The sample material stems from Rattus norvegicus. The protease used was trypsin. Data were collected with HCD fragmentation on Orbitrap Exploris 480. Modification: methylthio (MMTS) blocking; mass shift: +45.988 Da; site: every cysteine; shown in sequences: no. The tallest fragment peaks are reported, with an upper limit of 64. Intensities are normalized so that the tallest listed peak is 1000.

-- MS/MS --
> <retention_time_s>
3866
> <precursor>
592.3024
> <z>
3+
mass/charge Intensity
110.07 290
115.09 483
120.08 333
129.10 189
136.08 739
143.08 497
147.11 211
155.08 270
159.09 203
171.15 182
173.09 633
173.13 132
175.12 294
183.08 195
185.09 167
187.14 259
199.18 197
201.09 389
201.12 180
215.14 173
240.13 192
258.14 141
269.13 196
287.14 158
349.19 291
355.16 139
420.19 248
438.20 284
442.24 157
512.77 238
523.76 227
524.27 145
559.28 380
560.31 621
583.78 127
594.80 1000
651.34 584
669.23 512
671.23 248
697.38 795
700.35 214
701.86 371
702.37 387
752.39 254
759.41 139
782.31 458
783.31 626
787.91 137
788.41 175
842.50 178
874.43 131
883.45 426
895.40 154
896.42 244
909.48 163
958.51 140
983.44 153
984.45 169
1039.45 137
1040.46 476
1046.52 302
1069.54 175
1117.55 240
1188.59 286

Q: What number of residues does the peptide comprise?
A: It has 16 residues.

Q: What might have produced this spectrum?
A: EAATTIAAYWHGTARR [0.99]

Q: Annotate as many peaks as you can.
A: imm(H) 110.07 | int AA-CO 115.09 | imm(Y) 136.08 | int AA 143.08 | imm(W) 159.09 | a2 173.09 | y1 175.12 | b2-H2O 183.08 | int TI-CO 187.14 | b2 201.09 | int TI 215.14 | y6^2+ 349.19 | b4-H2O 355.16 | y7^2+ 442.24 | y8^2+ 523.76 | y9^2+ 559.28 | y5 560.31 | y10^2+ 594.80 | y11^2+ 651.34 | y6 697.38 | y12^2+ 701.86 | y12^2+ isotope 702.37 | y13^2+ 752.39 | y14^2+ 787.91 | y14^2+ isotope 788.41 | b9-H2O 874.43 | y7 883.45 | y8 1046.52 | y9 1117.55 | y10 1188.59

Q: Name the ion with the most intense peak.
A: The peak at m/z 594.80 is assigned to y10^2+, which represents the last 10 residues (AAYWHGTARR), charge 2+.